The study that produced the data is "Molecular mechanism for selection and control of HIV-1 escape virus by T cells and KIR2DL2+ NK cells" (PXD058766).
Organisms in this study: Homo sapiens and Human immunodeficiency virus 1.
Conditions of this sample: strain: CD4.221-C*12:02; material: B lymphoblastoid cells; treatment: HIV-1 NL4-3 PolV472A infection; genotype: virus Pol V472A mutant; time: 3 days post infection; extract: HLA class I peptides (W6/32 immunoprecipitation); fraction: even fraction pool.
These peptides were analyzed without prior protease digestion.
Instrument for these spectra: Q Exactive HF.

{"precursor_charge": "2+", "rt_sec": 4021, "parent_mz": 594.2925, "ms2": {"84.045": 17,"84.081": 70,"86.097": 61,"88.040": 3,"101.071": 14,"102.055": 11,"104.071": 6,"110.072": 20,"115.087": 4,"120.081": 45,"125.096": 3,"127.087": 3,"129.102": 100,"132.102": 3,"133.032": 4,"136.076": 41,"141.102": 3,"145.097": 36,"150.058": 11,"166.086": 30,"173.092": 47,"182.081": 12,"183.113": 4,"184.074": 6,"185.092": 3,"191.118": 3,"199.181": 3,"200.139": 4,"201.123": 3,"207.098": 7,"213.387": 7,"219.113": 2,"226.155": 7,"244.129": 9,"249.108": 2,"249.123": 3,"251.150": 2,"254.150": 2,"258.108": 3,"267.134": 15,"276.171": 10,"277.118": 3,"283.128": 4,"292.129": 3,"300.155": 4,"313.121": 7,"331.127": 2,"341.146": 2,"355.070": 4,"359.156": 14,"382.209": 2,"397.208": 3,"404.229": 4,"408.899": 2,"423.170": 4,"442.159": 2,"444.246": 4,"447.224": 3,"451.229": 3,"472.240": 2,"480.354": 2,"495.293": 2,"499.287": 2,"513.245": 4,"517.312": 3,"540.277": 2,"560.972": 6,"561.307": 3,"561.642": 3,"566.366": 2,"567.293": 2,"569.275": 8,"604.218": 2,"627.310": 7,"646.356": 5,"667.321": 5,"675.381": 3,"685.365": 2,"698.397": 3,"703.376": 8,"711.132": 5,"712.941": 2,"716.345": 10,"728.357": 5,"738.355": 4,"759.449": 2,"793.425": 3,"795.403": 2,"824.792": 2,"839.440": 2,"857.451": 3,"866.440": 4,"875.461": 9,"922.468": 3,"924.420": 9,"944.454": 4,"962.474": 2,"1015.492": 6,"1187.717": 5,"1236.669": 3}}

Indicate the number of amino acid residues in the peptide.
Number of residues: 10.

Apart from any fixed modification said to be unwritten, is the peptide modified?
No, none.

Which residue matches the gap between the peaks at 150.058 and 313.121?
The residue mass of tyrosine (Y) is 163.063, which matches the gap of 163.063.

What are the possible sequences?
1. TAADIFKQYM, probability 0.99

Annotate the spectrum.
84.045 [imm Q-NH3]; 84.081 [imm K-NH3]; 86.097 [imm L/I]; 88.040 [imm D]; 101.071 [imm Q]; 120.081 [imm F]; 136.076 [imm Y]; 145.097 [a2]; 150.058 [y1]; 173.092 [b2]; 244.129 [b3]; 258.108 [internal AAD]; 300.155 [internal ADI]; 313.121 [y2]; 341.146 [b4-H2O]; 359.156 [b4]; 404.229 [internal FKQ]; 423.170 [y3-H2O]; 444.246 [a5]; 447.224 [internal ADIF]; 472.240 [b5]; 517.312 [internal IFKQ]; 567.293 [internal FKQY]; 569.275 [y4]; 716.345 [y5]; 857.451 [b8-H2O]; 875.461 [b8]; 944.454 [y7]; 1015.492 [y8]

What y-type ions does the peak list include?
y1, y2, y4, y5, y7 and y8.

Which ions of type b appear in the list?
b2, b3, b4, b5 and b8.

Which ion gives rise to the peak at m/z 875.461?
For m/z 875.461, the assignment is b8: the first 8 residues (TAADIFKQ), charge 1+.

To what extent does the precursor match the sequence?
That is an error of +1.0 ppm, since the calculated m/z is 594.2919.